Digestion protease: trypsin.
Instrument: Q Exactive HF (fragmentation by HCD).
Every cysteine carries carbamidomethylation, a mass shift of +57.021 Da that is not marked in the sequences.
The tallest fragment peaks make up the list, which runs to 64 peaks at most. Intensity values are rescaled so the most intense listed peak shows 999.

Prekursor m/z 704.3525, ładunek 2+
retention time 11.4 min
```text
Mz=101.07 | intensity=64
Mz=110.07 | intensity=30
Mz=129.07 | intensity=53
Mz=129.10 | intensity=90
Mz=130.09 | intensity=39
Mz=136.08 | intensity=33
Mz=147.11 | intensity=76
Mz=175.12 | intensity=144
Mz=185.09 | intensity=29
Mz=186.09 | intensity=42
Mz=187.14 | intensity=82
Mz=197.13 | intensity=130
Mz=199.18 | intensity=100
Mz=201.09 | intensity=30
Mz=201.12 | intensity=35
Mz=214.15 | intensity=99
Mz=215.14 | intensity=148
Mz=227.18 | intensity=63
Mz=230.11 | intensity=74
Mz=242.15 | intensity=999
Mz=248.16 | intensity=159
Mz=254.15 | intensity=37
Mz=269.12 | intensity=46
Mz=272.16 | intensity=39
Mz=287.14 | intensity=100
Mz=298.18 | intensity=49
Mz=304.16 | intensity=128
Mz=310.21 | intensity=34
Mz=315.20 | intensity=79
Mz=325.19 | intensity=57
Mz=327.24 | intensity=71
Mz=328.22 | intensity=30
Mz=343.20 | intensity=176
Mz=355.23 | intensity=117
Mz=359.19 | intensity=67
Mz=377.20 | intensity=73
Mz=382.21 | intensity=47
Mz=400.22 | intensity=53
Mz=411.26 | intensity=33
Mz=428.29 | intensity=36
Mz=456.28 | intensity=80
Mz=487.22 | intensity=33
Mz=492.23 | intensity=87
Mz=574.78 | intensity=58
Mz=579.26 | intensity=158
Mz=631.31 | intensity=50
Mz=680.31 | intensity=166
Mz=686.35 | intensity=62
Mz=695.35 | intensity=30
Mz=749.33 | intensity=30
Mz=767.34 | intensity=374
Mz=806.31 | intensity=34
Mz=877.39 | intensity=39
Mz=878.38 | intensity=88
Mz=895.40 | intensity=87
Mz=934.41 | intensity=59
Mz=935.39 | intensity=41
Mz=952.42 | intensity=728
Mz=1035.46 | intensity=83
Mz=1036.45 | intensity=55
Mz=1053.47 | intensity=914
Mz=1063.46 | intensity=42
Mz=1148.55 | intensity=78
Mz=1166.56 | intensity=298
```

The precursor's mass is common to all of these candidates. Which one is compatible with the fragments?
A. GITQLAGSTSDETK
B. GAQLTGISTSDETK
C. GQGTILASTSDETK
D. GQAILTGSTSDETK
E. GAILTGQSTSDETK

GAILTGQSTSDETK, candidate E.

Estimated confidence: confident
Fragment assignments: 242.15 = b3+ | 1053.47 = y10+ | 952.42 = y9+ | 767.34 = y7+ | 1166.56 = y11+ | 680.31 = y6+ | 248.16 = y2+ | 579.26 = y5+ | 215.14 = internal-LT | 197.13 = internal-LT-H2O | 355.23 = b4+ | 199.18 = internal-IL-CO | 287.14 = internal-TGQ | 214.15 = a3+ | 129.10 = y1-H2O+ | 878.38 = y8-NH3+ | 895.40 = y8+ | 492.23 = y4+ | 1035.46 = y10-H2O+ | 187.14 = internal-LT-CO | 456.28 = b5+ | 1148.55 = y11-H2O+ | 147.11 = y1+ | 377.20 = y3+ | 327.24 = a4+ | 359.19 = y3-H2O+ | 101.07 = a2+ | 227.18 = internal-IL | 934.41 = y9-H2O+ | 574.78 = y11-H2O++ | 1036.45 = y10-NH3+ | 129.07 = b2+ | 400.22 = internal-LTGQ | 631.31 = y12-H2O++ | 269.12 = internal-TGQ-H2O | 186.09 = internal-GQ | 935.39 = y9-NH3+ | 272.16 = internal-LTG | 877.39 = y8-H2O+ | 130.09 = y1-NH3+ | 254.15 = internal-LTG-H2O | 428.29 = a5+ | 310.21 = internal-ILT-H2O | 695.35 = parent-H2O++ | 749.33 = y7-H2O+ | 328.22 = internal-ILT